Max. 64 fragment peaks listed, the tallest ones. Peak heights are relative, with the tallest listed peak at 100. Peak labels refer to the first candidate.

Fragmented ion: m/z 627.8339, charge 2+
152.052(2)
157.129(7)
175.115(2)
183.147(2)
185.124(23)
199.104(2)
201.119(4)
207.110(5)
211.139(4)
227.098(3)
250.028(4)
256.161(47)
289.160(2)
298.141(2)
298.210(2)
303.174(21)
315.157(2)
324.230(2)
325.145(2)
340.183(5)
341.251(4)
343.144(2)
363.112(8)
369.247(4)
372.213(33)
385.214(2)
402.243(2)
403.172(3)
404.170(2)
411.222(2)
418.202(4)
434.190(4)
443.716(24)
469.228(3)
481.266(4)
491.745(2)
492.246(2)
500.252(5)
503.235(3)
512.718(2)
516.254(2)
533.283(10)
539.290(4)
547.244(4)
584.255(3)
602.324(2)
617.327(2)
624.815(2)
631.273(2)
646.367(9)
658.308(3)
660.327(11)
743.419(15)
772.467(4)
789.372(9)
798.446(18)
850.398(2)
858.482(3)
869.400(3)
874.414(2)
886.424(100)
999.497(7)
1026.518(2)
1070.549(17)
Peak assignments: 175.115: y1 | 303.174: y2 | 418.202: y3 | 547.244: y4 | 660.327: y5 | 789.372: y6 | 886.424: y7 | 443.716: y7++ | 999.497: y8 | 500.252: y8++ | 1070.549: y9 | 185.124: b2 | 256.161: b3 | 369.247: b4 | 869.400: y7-NH3 | 491.745: y8-NH3++ | 157.129: a2 | 341.251: a4 | 298.210: int IAL | 340.183: int LPE | 411.222: int ALPE | 469.228: int PELE | 584.255: int PELED
Call: AIALPELEDQR (prob. 99%)
PTMs: none
Chemical formula: C54H91N15O19
Bond coverage: 9 of 10
Protein: Tail tubular protein A (gp33, A9J7B9)
Taxon: Pseudomonas phage
Termini: one end was not made by the enzyme

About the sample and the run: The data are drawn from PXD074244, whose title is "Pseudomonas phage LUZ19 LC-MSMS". The sample is from Pseudomonas phage LUZ19. The digesting enzyme was trypsin. Note that the instrument was impact II.